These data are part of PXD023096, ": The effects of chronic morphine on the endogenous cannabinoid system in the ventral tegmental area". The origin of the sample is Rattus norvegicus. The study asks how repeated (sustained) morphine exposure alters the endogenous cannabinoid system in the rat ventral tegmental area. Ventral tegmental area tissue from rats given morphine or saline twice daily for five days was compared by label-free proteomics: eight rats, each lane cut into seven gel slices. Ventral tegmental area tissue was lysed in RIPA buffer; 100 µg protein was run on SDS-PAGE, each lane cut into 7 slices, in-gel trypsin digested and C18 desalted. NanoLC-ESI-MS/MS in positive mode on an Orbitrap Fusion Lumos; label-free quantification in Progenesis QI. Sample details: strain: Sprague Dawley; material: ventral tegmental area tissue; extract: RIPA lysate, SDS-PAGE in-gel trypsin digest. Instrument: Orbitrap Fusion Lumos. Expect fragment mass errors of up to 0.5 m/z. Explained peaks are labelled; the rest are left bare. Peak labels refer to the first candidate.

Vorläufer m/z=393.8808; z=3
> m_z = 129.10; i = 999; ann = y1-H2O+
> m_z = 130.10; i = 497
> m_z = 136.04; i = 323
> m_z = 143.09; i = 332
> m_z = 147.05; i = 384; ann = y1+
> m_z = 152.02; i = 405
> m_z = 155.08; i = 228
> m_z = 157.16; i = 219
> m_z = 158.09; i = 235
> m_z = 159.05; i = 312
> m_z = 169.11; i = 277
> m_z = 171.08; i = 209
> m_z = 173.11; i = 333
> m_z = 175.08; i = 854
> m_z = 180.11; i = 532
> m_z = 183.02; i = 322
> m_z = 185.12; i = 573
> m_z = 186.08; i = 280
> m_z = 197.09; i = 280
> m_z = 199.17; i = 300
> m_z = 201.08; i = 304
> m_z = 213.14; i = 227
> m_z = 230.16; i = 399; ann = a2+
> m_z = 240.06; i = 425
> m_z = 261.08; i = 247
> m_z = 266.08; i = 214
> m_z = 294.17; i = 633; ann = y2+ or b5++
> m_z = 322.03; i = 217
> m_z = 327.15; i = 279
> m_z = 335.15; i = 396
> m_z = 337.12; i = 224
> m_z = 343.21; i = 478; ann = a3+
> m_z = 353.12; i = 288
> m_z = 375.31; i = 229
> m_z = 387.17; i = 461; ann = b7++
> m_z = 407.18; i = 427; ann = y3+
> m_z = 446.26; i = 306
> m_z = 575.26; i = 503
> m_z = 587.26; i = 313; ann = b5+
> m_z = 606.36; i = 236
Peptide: EKLSESVLM[+15.9949]K
Est. probability: 99%
PTMs: oxidation on M9 | Formula: C50H90N12O18S | Theoretical neutral mass: 1178.6217 Da | Matched intensity: 28% | Order not fixed by the main ion series: E1-E5, S6-V7, L8-M9